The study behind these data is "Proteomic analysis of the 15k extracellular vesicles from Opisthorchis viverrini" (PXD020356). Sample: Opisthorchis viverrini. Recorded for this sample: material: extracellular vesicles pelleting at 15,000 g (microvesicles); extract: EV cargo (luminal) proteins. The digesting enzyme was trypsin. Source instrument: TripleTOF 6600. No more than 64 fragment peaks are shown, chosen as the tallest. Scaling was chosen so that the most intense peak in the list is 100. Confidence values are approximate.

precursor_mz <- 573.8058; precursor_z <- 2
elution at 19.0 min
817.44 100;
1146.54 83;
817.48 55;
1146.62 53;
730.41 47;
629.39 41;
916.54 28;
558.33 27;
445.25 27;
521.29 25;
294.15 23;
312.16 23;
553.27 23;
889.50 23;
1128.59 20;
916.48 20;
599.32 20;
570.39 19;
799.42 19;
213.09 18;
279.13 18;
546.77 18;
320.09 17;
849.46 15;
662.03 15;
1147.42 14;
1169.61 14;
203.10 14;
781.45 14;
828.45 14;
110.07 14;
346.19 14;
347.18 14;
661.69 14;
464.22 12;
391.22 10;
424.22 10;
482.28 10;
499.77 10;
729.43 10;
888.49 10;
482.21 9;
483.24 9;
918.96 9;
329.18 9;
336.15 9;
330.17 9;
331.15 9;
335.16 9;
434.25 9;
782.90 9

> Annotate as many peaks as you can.
m/z 346.19: y3 +NGR
m/z 445.25: y4 +V
m/z 558.33: y5 +L
m/z 730.41: y7 +TA
m/z 817.44: y8 +S
m/z 916.54: y9 +V
m/z 330.17: b3 +ETV
m/z 799.42: y8-H2O
m/z 213.09: b2-H2O
m/z 312.16: b3-H2O
m/z 203.10: a2

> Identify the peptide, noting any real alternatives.
ETVSTALVNGR
Confidence: confident

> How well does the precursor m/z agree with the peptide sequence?
By calculation the m/z is 573.8093, which means an error of -6.1 ppm.

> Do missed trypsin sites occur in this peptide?
No missed cleavages.